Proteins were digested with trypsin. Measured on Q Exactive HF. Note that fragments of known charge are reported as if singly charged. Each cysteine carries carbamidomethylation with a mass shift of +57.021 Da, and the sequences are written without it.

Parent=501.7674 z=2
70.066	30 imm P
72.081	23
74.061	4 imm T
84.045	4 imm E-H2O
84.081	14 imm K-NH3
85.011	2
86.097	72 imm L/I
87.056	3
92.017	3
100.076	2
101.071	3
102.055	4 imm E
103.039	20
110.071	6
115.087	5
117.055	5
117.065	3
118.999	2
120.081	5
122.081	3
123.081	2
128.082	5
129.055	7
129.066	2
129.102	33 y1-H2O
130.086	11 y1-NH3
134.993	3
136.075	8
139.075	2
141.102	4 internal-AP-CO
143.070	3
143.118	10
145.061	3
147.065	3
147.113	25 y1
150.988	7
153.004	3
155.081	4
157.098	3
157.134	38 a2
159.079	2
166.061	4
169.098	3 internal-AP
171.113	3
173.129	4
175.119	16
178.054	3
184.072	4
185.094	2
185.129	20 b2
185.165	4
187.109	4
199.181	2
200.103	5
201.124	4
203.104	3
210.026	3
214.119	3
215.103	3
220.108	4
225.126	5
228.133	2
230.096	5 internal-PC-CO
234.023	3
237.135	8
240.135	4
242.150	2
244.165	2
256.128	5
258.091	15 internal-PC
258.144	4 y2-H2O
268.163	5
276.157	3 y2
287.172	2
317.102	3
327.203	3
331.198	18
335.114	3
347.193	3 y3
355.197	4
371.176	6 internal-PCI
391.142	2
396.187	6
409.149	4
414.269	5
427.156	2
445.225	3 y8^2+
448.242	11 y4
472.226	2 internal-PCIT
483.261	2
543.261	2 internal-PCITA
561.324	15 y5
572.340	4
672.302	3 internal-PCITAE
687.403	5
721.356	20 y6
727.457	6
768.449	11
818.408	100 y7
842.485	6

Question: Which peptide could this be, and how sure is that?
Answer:
* IAPCITAEK: 99%

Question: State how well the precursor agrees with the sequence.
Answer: The deviation from the calculated m/z of 501.7681 is -1.3 ppm.

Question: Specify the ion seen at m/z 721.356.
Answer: The peak at m/z 721.356 is assigned to y6, which represents the last 6 residues (CITAEK), charge 1+.

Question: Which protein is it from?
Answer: Ribosomal RNA-processing protein 12 (RRP12, Q12754, Saccharomyces cerevisiae), residues 114 to 122.